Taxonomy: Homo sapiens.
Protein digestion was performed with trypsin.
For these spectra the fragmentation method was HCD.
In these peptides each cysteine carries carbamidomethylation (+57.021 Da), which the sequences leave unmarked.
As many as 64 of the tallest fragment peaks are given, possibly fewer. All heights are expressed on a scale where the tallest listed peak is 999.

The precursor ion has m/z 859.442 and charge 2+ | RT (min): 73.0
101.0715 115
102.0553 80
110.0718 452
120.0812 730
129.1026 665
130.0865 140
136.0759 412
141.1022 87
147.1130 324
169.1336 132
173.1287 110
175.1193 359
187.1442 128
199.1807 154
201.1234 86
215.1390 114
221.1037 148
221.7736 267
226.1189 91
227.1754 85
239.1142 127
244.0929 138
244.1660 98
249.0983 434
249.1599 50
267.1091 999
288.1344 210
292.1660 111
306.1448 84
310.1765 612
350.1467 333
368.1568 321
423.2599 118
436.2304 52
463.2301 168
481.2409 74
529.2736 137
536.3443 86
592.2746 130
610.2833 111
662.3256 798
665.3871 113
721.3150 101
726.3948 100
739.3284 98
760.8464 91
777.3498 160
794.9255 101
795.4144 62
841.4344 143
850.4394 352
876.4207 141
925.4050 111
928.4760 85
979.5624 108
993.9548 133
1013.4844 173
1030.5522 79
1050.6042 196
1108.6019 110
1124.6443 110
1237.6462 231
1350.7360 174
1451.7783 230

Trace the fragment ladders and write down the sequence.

Taking the precursor at m/z 859.442 with its charge of 2+, we get a neutral mass of 1716.869 Da.

y ions in order from the C-terminus, measured from water plus a proton (19.018):
y1 147.1130: +128.0952 = K
y2 310.1765: +163.0635 = Y
y3 423.2599: +113.0834 = L/I
y4 536.3443: +113.0844 = L/I
y5 665.3871: +129.0428 = E
y7 979.5624: +314.1753 = a gap (could be K + W, in either order)
y8 1108.6019: +129.0395 = E
y9 1237.6462: +129.0443 = E
y10 1350.7360: +113.0898 = L/I
y11 1451.7783: +101.0423 = T
Step from the last y ion to MH+: 266.10 = a gap (could be E + H, in either order)

b series, read from the N-terminus, starting from a proton (1.007):
b2 267.1091: +266.1018 = a gap (could be E + H, in either order)
b3 368.1568: +101.0477 = T
b4 481.2409: +113.0841 = L/I
b5 610.2833: +129.0424 = E
b6 739.3284: +129.0451 = E
b7 925.4050: +186.0766 = W

From b 925.4050, y 665.3871 and the neutral mass: 128.09 = K

What the steps support is [266.1018 Da]TLEEWKELLYK; they leave the rest open. I and L are not distinguished.

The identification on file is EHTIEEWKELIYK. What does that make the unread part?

Gap 266.1018 -> EH (266.102)
Its calculated mass is 1716.872 Da, and the precursor gives 1716.869.

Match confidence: confident, 99%
Ions assigned: 147.1130 y1, 310.1765 y2, 423.2599 y3, 536.3443 y4, 665.3871 y5, 979.5624 y7, 1108.6019 y8, 1237.6462 y9, 1350.7360 y10, 1451.7783 y11, 726.3948 y11^2+, 794.9255 y12^2+, 267.1091 b2, 368.1568 b3, 481.2409 b4, 610.2833 b5, 739.3284 b6, 925.4050 b7, 129.1026 y1-H2O, 130.0865 y1-NH3, 292.1660 y2-H2O, 249.0983 b2-H2O, 350.1467 b3-H2O, 463.2301 b4-H2O, 592.2746 b5-H2O, 721.3150 b6-H2O, 102.0553 a1, 239.1142 a2, 850.4394 precursor-H2O^2+, 187.1442 TI-CO internal, 199.1807 LI-CO internal, 215.1390 TI internal, 227.1754 LI internal, 110.0718 H immonium, 136.0759 Y immonium